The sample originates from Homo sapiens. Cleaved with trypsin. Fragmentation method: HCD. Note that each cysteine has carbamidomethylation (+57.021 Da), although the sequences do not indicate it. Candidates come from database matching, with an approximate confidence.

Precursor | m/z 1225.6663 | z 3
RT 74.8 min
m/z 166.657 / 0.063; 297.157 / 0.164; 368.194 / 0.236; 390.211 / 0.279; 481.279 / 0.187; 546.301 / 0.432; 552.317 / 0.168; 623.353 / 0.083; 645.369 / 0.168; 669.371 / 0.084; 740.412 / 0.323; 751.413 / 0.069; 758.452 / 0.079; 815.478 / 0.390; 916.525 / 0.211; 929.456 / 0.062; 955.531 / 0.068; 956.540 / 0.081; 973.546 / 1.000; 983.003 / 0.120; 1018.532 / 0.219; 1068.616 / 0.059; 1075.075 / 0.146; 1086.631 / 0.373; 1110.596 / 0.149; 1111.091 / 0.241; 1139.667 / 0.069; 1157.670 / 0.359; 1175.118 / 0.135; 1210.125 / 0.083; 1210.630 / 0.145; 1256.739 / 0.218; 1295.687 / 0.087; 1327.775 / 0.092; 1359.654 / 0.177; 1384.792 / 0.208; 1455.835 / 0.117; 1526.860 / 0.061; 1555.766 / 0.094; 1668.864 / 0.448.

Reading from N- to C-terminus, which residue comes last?
Arginine, written R.

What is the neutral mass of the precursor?
The value is 3673.977 Da, the product of (m/z − 1.00728) and 3.

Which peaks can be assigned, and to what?
390.21 -> y4 | 546.30 -> y6 +GV | 645.37 -> y7 +V | 758.45 -> y8 +L | 815.48 -> y9 +G | 916.53 -> y10 +T | 973.55 -> y11 +G | 1086.63 -> y12 +L | 1157.67 -> y13 +A | 1256.74 -> y14 +V | 1327.78 -> y15 +A | 1384.79 -> y16 +G | 1455.84 -> y17 +A | 1526.86 -> y18 +A | 669.37 -> b6 | 740.41 -> b7 +A | 1359.65 -> b12 | 1555.77 -> b14 +PV | 1668.86 -> b15 +L | 983.00 -> b18 2+ +PQA | 1018.53 -> b19 2+ +A | 1075.08 -> b20 2+ +L | 1110.60 -> b21 2+ +A | 1210.13 -> b24 2+ +AGA | 1068.62 -> y12-H2O | 1139.67 -> y13-H2O | 297.16 -> int. PQA | 368.19 -> int. PQAA | 481.28 -> int. PQAAL | 552.32 -> int. PQAALA | 1111.09 -> b21 2+ iso1 | 1210.63 -> b24 2+ iso1

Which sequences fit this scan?
HLGTFLAPSCQFPVLPQAALAAGAVALGTGLVGVGASR (almost certain, 99%)